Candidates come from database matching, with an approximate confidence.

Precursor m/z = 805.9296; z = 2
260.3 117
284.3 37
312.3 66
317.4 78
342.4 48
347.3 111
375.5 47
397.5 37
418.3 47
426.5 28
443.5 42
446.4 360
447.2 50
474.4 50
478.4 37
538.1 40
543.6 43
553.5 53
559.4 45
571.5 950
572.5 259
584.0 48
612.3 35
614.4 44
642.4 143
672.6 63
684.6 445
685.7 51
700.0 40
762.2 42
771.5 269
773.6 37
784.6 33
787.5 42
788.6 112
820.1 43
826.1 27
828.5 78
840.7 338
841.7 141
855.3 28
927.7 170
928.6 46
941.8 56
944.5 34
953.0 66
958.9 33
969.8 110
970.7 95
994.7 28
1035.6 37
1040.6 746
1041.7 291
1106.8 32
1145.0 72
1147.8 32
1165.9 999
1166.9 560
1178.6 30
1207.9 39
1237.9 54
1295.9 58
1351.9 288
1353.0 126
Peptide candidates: {"VC[Carbamidomethyl]GEPVEGVIPVDLK": 0.99}
Modified residues: carbamidomethylation on C2 | Formula: C71H119N17O23S | Calculated monoisotopic mass: 1609.8385 Da | Protein match: RING finger protein 17 (A0A8R2AQT8)
Peak labels:
1165.9  y11
571.5  y5
1040.6  b10
1166.9  y11 13C
684.6  y6
446.4  b4
840.7  y8
1041.7  b10 13C
1351.9  y13
771.5  b7
572.5  y5 13C
927.7  b9
642.4  b6
841.7  y8 13C
1353.0  y13 13C
260.3  b2 or y2
969.8  y9
317.4  b3
828.5  b8
553.5  y5-H2O
685.7  y6 13C
474.4  y4
447.2  b4 13C
375.5  y3
928.6  b9 13C
614.4  a6
1147.8  y11-H2O

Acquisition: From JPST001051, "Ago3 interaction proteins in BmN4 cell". The biological material was derived from Bombyx mori. Recorded for this sample: strain: BmN4; material: cell lysate; extract: anti-Ago3 immunoprecipitate. Digestion was done with trypsin. Instrument: LTQ Orbitrap Velos; fragmentation: CID. Fragment masses are of low resolution, good to about 0.5 m/z.